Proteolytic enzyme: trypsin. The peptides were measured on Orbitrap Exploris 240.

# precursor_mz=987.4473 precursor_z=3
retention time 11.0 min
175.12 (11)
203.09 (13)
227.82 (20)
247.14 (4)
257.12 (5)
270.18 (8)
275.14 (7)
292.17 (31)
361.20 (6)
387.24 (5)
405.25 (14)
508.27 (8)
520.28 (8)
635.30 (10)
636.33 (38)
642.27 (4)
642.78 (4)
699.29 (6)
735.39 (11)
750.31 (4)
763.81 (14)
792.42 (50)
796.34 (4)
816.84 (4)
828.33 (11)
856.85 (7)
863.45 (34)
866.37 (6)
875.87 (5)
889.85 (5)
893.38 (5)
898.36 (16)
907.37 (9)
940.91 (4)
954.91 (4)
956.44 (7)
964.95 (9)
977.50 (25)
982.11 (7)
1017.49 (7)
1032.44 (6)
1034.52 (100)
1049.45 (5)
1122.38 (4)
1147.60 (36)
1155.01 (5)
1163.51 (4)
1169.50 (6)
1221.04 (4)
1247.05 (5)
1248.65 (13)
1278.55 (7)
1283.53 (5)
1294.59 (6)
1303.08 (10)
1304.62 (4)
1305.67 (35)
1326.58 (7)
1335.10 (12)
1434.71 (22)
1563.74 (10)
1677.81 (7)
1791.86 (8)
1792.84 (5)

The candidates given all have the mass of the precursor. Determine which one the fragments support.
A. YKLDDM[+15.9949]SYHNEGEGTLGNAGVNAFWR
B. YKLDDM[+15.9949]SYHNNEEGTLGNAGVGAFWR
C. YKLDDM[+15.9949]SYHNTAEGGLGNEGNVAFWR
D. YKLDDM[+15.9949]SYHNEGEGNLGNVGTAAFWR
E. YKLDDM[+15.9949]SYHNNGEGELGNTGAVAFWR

Choice B (YKLDDM[+15.9949]SYHNNEEGTLGNAGVGAFWR).

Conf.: 99%
Ion assignments:
- y(10), 1034.52
- y(7), 792.42
- y(5), 636.33
- y(11), 1147.60
- y(13), 1305.67
- y(8), 863.45
- b(2), 292.17
- y(9), 977.50
- y(14), 1434.71
- b(15)-H2O++, 898.36
- b(12)++, 763.81
- b(3), 405.25
- y(12), 1248.65
- y(24)++, 1335.10
- y(6), 735.39
- y(1), 175.12
- b(13)++, 828.33
- y(15), 1563.74
- b(5), 635.30
- y(24)-CH4SO++, 1303.08
- b(15)++, 907.37
- y(18)++, 964.95
- b(4), 520.28
- y(17), 1791.86
- y(3), 508.27
- y(24)-NH3++, 1326.58
- y(23)++, 1278.55
- y(18)-NH3++, 956.44
- b(2)-NH3, 275.14
- b(14)++, 856.85
- y(16), 1677.81
- y(10)-NH3, 1017.49
- b(8), 1032.44
- y(2), 361.20
- b(11)++, 699.29
- b(9), 1169.50
- b(10), 1283.53
- b(3)-H2O, 387.24
- y(21)-NH3++, 1155.01
- b(18)++, 1049.45
- y(21)++, 1163.51
- b(10)++ M+1, 642.78
- y(22)++, 1221.04
- b(16)-H2O++, 954.91
- b(10)++, 642.27